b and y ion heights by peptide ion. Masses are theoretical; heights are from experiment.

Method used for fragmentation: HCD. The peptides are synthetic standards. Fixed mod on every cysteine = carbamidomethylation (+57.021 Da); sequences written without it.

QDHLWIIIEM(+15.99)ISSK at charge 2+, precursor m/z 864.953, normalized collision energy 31
147.113 (18) [y_1] 234.145 (17) [y_2] 321.177 (58) [y_3] 381.152 (100) [b_3] 434.261 (12) [y_4]
494.236 (68) [b_4] 680.315 (17) [b_5] 704.868 (9) [b_11++] 710.339 (34) [y_6] 743.410 (39) [y_12++]
793.399 (41) [b_6] 823.423 (48) [y_7] 906.483 (31) [b_7] 936.507 (59) [y_8] 1019.567 (13) [b_8]
1049.591 (55) [y_9] 1235.670 (94) [y_10]

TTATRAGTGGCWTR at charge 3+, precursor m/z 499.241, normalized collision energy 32
175.119 (3) [y_1] 203.103 (8) [b_2] 276.167 (2) [y_2] 311.642 (3) [y_4++] 462.246 (8) [y_3]
561.267 (2) [y_10++] 611.791 (20) [y_11++] 622.277 (2) [y_4] 647.309 (100) [y_12++] 659.347 (1) [b_7]
679.298 (3) [y_5] 697.833 (31) [y_13++] 736.320 (4) [y_6] 837.367 (2) [y_7] 894.389 (2) [y_8]
965.426 (3) [y_9]

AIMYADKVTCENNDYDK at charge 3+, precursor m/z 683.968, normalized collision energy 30
147.113 (23) [y_1] 185.128 (78) [b_2] 262.140 (16) [y_2] 316.169 (16) [b_3] 425.203 (20) [y_3]
540.230 (5) [y_4] 654.273 (6) [y_5] 693.304 (17) [y_11++] 750.817 (21) [y_12++] 768.316 (14) [y_6]
786.336 (53) [y_13++] 867.867 (83) [y_14++] 933.388 (100) [y_15++] 1057.389 (19) [y_8] 1158.437 (52) [y_9]
1257.505 (23) [y_10]

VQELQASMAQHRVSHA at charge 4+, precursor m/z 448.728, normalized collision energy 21
227.114 (2) [y_2] 228.134 (19) [b_2] 285.161 (1) [y_5++] 302.495 (1) [y_8+++] 314.146 (1) [y_3]
346.175 (5) [y_9+++] 353.691 (2) [y_6++] 357.177 (15) [b_3] 375.186 (19) [y_10+++] 398.865 (9) [y_11+++]
413.214 (1) [y_4] 417.720 (5) [y_7++] 441.551 (4) [y_12+++] 453.239 (40) [y_8++] 470.261 (23) [b_4]
479.246 (5) [y_13+++] 518.759 (59) [y_9++] 522.260 (12) [y_14+++] 522.600 (8) [b_14+++] 562.275 (100) [y_10++]
564.946 (10) [y_15+++] 568.286 (1) [b_15+++] 569.315 (1) [y_5] 597.793 (96) [y_11++] 661.823 (9) [y_12++]
669.357 (8) [b_6] 706.374 (3) [y_6] 718.365 (3) [y_13++] 756.389 (2) [b_7] 783.396 (1) [b_14++]
834.433 (1) [y_7] 905.470 (1) [y_8]

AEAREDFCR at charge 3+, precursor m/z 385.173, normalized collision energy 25
168.078 (1) [y_2++] 175.119 (2) [y_1] 201.087 (7) [b_2] 214.616 (1) [b_4++] 241.613 (1) [y_3++]
272.124 (1) [b_3] 335.150 (3) [y_2] 336.651 (1) [b_6++] 441.698 (3) [y_6++] 477.217 (100) [y_7++]
482.218 (7) [y_3] 541.738 (54) [y_8++] 557.268 (1) [b_5] 597.245 (2) [y_4] 672.295 (1) [b_6]
726.288 (2) [y_5] 819.363 (1) [b_7]

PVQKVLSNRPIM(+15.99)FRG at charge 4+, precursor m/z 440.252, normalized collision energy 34
197.128 (25) [b_2] 276.679 (14) [b_5++] 325.187 (28) [b_3] 333.221 (3) [b_6++] 368.694 (2) [y_6++]
379.209 (6) [y_3] 446.745 (2) [y_7++] 453.282 (14) [b_4] 478.606 (3) [y_12+++] 503.766 (15) [y_8++]
521.293 (10) [y_13+++] 526.244 (4) [y_4] 547.282 (99) [y_9++] 552.350 (6) [b_5] 554.315 (5) [y_14+++]
603.824 (100) [y_10++] 639.328 (3) [y_5] 653.358 (43) [y_11++] 717.406 (32) [y_12++] 736.381 (11) [y_6]
752.466 (2) [b_7] 781.435 (5) [y_13++]

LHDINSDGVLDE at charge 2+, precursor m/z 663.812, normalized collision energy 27
148.060 (31) [y_1] 251.150 (6) [b_2] 263.087 (100) [y_2] 340.672 (1) [b_6++] 366.177 (9) [b_3]
376.171 (32) [y_3] 398.185 (1) [b_7++] 426.696 (10) [b_8++] 475.240 (1) [y_4] 476.230 (8) [b_9++]
479.261 (9) [b_4] 532.261 (1) [y_5] 532.772 (3) [b_10++] 590.286 (2) [b_11++] 593.304 (8) [b_5]
647.288 (1) [y_6] 680.336 (4) [b_6] 734.320 (1) [y_7] 795.363 (9) [b_7] 848.363 (1) [y_8]
852.385 (39) [b_8] 951.453 (77) [b_9] 1064.537 (32) [b_10] 1179.564 (7) [b_11]

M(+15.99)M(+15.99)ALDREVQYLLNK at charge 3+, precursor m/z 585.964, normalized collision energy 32
147.113 (38) [y_1] 244.166 (5) [y_4++] 261.156 (62) [y_2] 295.078 (29) [b_2] 325.697 (3) [y_5++]
366.115 (8) [b_3] 374.240 (37) [y_3] 440.189 (11) [b_7++] 487.324 (21) [y_4] 489.723 (4) [b_8++]
553.752 (48) [b_9++] 581.833 (15) [y_9++] 635.284 (19) [b_10++] 639.346 (28) [y_10++] 650.387 (32) [y_5]
695.888 (83) [y_11++] 731.407 (100) [y_12++] 778.446 (36) [y_6] 804.924 (14) [y_13++] 978.438 (5) [b_8]
1106.497 (5) [b_9] 1269.560 (3) [b_10]

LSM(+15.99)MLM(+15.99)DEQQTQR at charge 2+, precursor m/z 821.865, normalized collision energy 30
175.119 (28) [y_1] 201.123 (8) [b_2] 303.178 (25) [y_2] 348.159 (57) [b_3] 404.225 (47) [y_3]
479.199 (37) [b_4] 526.227 (6) [y_8++] 532.284 (36) [y_4] 582.769 (8) [y_9++] 592.283 (8) [b_5]
648.290 (5) [y_10++] 660.342 (43) [y_5] 721.807 (14) [y_11++] 739.319 (5) [b_6] 765.323 (6) [y_12++]
789.385 (46) [y_6] 904.412 (89) [y_7] 1051.447 (100) [y_8] 1164.531 (56) [y_9] 1295.572 (36) [y_10]

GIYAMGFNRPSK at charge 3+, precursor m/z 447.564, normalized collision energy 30
147.113 (13) [y_1] 171.113 (22) [b_2] 234.145 (3) [y_2] 331.198 (11) [y_3] 334.176 (7) [b_3]
374.709 (5) [y_6++] 403.219 (31) [y_7++] 468.740 (85) [y_8++] 487.299 (7) [y_4] 504.258 (59) [y_9++]
585.790 (49) [y_10++] 601.342 (24) [y_5] 748.410 (21) [y_6] 805.432 (100) [y_7] 936.472 (51) [y_8]
1007.509 (15) [y_9]

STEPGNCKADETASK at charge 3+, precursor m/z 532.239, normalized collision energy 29
147.113 (2) [y_1] 189.087 (10) [b_2] 234.145 (4) [y_2] 305.182 (2) [y_3] 318.130 (1) [b_3]
406.230 (3) [y_4] 425.219 (1) [y_8++] 505.235 (3) [y_9++] 535.272 (4) [y_5] 562.256 (3) [y_10++]
590.767 (9) [y_11++] 639.293 (100) [y_12++] 650.299 (3) [y_6] 703.814 (11) [y_13++] 721.336 (5) [y_7]
754.338 (1) [y_14++] 849.431 (2) [y_8] 1009.462 (2) [y_9] 1180.526 (1) [y_11]

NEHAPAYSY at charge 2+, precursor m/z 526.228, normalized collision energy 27
182.081 (97) [y_1] 244.093 (1) [b_2] 269.113 (100) [y_2] 275.124 (1) [b_5++] 310.643 (1) [b_6++]
381.152 (17) [b_3] 392.175 (3) [b_7++] 432.177 (4) [y_3] 435.691 (11) [b_8++] 452.189 (65) [b_4]
503.214 (1) [y_4] 549.242 (2) [b_5] 600.266 (2) [y_5] 620.279 (39) [b_6] 671.304 (1) [y_6]
783.342 (58) [b_7] 808.362 (1) [y_7] 870.374 (28) [b_8]

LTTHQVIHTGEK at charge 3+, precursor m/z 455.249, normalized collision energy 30
147.113 (39) [y_1] 215.139 (22) [b_2] 286.145 (21) [y_5++] 333.177 (21) [y_3] 434.225 (59) [y_4]
456.251 (12) [y_8++] 524.780 (100) [y_9++] 571.283 (61) [y_5] 575.304 (76) [y_10++] 625.828 (77) [y_11++]
684.367 (33) [y_6] 783.436 (23) [y_7] 911.495 (36) [y_8]

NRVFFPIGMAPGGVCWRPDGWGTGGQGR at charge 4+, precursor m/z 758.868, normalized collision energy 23
175.119 (1) [y_1] 381.208 (8) [b_6++] 437.750 (2) [b_7++] 466.261 (16) [b_8++] 517.288 (2) [b_4]
531.781 (12) [b_9++] 567.300 (9) [b_10++] 582.602 (1) [y_16+++] 622.300 (1) [y_12++] 632.311 (1) [y_7]
633.960 (55) [y_18+++] 657.639 (7) [y_19+++] 664.357 (12) [b_5] 715.340 (1) [y_13++] 722.382 (1) [b_14++]
739.028 (2) [b_20+++] 790.372 (2) [y_23+++] 795.355 (6) [y_14++] 802.397 (1) [b_15++] 844.889 (2) [y_15++]
873.400 (8) [y_16++] 874.493 (5) [b_7] 875.412 (4) [y_9] 891.758 (1) [b_25+++] 901.911 (6) [y_17++]
931.515 (20) [b_8] 950.437 (100) [y_18++] 973.474 (2) [y_27+++] 973.487 (2) [b_17++] 985.956 (8) [y_19++]
1062.555 (5) [b_9] 1079.987 (9) [y_21++] 1133.592 (16) [b_10] 1136.529 (1) [y_22++]